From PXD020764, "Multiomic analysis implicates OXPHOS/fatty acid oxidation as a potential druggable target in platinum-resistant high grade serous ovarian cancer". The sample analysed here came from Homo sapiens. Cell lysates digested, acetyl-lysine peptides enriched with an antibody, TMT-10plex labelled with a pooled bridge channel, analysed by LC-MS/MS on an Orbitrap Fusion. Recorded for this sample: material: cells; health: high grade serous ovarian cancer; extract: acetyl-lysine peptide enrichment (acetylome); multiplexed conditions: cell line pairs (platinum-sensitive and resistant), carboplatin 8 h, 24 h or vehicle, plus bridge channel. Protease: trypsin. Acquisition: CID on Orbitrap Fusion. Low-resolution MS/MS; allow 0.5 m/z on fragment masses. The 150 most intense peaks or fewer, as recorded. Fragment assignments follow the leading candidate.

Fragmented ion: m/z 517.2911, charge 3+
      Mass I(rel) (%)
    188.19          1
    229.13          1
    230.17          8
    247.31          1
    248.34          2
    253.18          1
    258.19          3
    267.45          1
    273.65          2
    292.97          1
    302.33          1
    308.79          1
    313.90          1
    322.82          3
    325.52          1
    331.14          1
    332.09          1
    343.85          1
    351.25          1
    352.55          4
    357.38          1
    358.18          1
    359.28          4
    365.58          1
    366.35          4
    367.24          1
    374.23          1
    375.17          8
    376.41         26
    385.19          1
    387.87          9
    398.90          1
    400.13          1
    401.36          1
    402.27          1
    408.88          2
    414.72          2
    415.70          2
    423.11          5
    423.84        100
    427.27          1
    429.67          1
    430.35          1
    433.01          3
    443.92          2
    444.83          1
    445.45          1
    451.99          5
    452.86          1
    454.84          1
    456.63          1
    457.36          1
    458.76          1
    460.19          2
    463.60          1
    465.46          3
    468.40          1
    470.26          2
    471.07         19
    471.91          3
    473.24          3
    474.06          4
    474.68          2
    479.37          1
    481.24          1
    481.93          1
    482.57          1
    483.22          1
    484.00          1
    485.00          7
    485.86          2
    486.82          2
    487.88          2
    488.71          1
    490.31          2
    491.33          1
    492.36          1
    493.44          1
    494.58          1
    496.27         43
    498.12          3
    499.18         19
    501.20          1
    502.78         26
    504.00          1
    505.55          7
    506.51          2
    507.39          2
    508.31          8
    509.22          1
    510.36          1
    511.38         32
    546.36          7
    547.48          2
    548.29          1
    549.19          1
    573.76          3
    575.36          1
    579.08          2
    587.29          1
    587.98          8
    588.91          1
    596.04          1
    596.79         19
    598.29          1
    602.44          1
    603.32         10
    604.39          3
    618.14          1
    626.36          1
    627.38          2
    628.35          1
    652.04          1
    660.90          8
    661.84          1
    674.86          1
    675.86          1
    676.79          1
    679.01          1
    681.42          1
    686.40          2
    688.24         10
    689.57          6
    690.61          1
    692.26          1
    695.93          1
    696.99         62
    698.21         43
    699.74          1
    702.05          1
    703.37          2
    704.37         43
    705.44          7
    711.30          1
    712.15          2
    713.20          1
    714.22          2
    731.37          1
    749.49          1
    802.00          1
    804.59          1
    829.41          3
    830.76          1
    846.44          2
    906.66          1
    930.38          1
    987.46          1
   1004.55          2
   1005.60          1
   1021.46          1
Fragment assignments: 258.19 (b2 2+); 322.82 (b3 2+); 366.35 (b4 2+); 376.41 (y1); 423.84 (b5 2+); 502.78 (b7 2+); 511.38 (prec-H2O 3+); 546.36 (y2); 547.48 (y2 iso1); 596.79 (y8 2+); 603.32 (y3); 604.39 (y3 iso1); 627.38 (b3-NH3); 628.35 (b3-NH3 iso1); 704.37 (y4); 705.44 (y4 iso1); 846.44 (b5)
Ranking:
1. (tmt)-ERESDTGK(ac)K(tmt): confident
Mods: a TMT 6/10/11-plex tag on the N-terminus, acetylation on K8 and a TMT 6/10/11-plex tag on K9
Mass error: +0.1 ppm
Intensity explained: 40%
Cleavages seen: 8 of 8
Protein: SWI/SNF complex subunit SMARCC1 (SMARCC1, Q92922)
Protein's organism: Homo sapiens
Order taken from the database: none